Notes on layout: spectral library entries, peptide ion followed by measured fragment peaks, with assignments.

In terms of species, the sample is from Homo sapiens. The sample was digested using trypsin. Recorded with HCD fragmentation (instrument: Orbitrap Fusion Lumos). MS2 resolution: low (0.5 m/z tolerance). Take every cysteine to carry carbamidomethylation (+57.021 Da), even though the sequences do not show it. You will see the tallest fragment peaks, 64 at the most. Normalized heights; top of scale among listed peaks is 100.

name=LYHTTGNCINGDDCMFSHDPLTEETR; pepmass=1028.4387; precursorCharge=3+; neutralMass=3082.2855
|| mass || Relative || ion ||
|| 276.2 || 10 || y2 ||
|| 414.3 || 30 || b3 ||
|| 515.4 || 12 || b4 ||
|| 549.3 || 7 || y9^2 ||
|| 598.4 || 6 || b5-H2O ||
|| 618.4 || 6 ||  ||
|| 718.4 || 10 ||  ||
|| 718.9 || 7 ||  ||
|| 737.9 || 7 ||  ||
|| 738.4 || 6 ||  ||
|| 738.9 || 6 ||  ||
|| 795.5 || 6 ||  ||
|| 811.9 || 9 ||  ||
|| 812.3 || 7 ||  ||
|| 835.3 || 15 ||  ||
|| 835.8 || 8 ||  ||
|| 845.5 || 43 || y7 ||
|| 846.5 || 9 || y7+i ||
|| 869.4 || 11 || y14^2 ||
|| 869.9 || 5 ||  ||
|| 930.4 || 22 || b8-NH3 ||
|| 930.8 || 22 ||  ||
|| 931.2 || 7 ||  ||
|| 936.4 || 58 || y24^3 ||
|| 936.7 || 62 ||  ||
|| 937.1 || 12 ||  ||
|| 948.5 || 6 ||  ||
|| 955.4 || 6 || y16^2 ||
|| 960.5 || 15 || y8 ||
|| 984.8 || 6 ||  ||
|| 990.7 || 11 ||  ||
|| 991.1 || 11 || y25^3 ||
|| 1005.4 || 7 ||  ||
|| 1012.2 || 10 ||  ||
|| 1012.5 || 9 || y17^2 ||
|| 1013.0 || 9 ||  ||
|| 1016.4 || 6 ||  ||
|| 1016.8 || 20 ||  ||
|| 1017.3 || 7 ||  ||
|| 1022.4 || 33 ||  ||
|| 1022.9 || 100 || parent-H2O^3 ||
|| 1023.6 || 7 ||  ||
|| 1060.5 || 6 || b9 ||
|| 1068.9 || 6 || y18^2 ||
|| 1097.6 || 9 || y9 ||
|| 1098.6 || 5 || y9+i ||
|| 1119.9 || 17 || b19^2 ||
|| 1120.4 || 15 ||  ||
|| 1149.0 || 8 || y19^2 ||
|| 1149.4 || 5 ||  ||
|| 1184.5 || 14 || y10 ||
|| 1185.5 || 6 || y10+i ||
|| 1206.0 || 5 || y20^2 ||
|| 1234.5 || 26 || y21^2 ||
|| 1235.0 || 21 ||  ||
|| 1235.5 || 7 ||  ||
|| 1276.5 || 5 ||  ||
|| 1285.0 || 25 || y22^2 ||
|| 1285.5 || 24 ||  ||
|| 1331.6 || 5 ||  ||
|| 1335.5 || 22 || y23^2 ||
|| 1336.0 || 19 ||  ||
|| 1336.6 || 5 ||  ||
|| 1435.7 || 5 ||  ||
Chance of being right: 99%

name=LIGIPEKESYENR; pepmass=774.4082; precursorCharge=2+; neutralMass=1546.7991
|| mass || Relative || ion ||
|| 129.1 || 3 ||  ||
|| 175.1 || 3 || y1 ||
|| 199.2 || 9 || a2 ||
|| 214.1 || 3 ||  ||
|| 227.2 || 11 || b2 ||
|| 232.1 || 5 ||  ||
|| 260.2 || 4 ||  ||
|| 284.3 || 36 || b3 ||
|| 285.3 || 4 ||  ||
|| 286.2 || 6 ||  ||
|| 289.2 || 7 || y2 ||
|| 299.2 || 3 ||  ||
|| 327.2 || 3 ||  ||
|| 343.2 || 4 ||  ||
|| 369.3 || 29 || a4 ||
|| 370.3 || 5 ||  ||
|| 371.3 || 3 ||  ||
|| 387.2 || 9 ||  ||
|| 388.3 || 4 ||  ||
|| 397.3 || 8 || b4 ||
|| 466.3 || 4 || a5 ||
|| 489.3 || 6 ||  ||
|| 497.3 || 9 ||  ||
|| 515.3 || 11 ||  ||
|| 576.4 || 33 || y9^2 ||
|| 576.9 || 9 ||  ||
|| 602.5 || 12 ||  ||
|| 628.4 || 8 ||  ||
|| 661.4 || 10 || y11^2 ||
|| 668.4 || 4 || y5 ||
|| 689.5 || 4 ||  ||
|| 713.4 || 3 ||  ||
|| 717.9 || 5 || y12^2 ||
|| 731.5 || 39 ||  ||
|| 738.3 || 5 ||  ||
|| 746.4 || 3 ||  ||
|| 749.4 || 3 ||  ||
|| 753.2 || 5 ||  ||
|| 756.4 || 12 ||  ||
|| 756.9 || 4 ||  ||
|| 757.5 || 21 ||  ||
|| 764.5 || 3 ||  ||
|| 765.5 || 4 || parent-H2O^2 ||
|| 765.9 || 5 ||  ||
|| 768.6 || 5 ||  ||
|| 797.4 || 5 || y6 ||
|| 802.4 || 5 ||  ||
|| 880.4 || 3 || b8 ||
|| 889.4 || 8 ||  ||
|| 925.4 || 6 || y7 ||
|| 1004.4 || 9 ||  ||
|| 1005.4 || 3 ||  ||
|| 1048.6 || 8 ||  ||
|| 1049.6 || 3 ||  ||
|| 1054.5 || 4 || y8 ||
|| 1075.5 || 10 ||  ||
|| 1076.5 || 3 ||  ||
|| 1134.5 || 3 || y9-NH3 ||
|| 1146.5 || 6 ||  ||
|| 1151.6 || 100 || y9 ||
|| 1152.5 || 31 || y9+i ||
|| 1203.6 || 16 ||  ||
|| 1204.5 || 6 ||  ||
|| 1321.7 || 7 || y11 ||
Chance of being right: 99%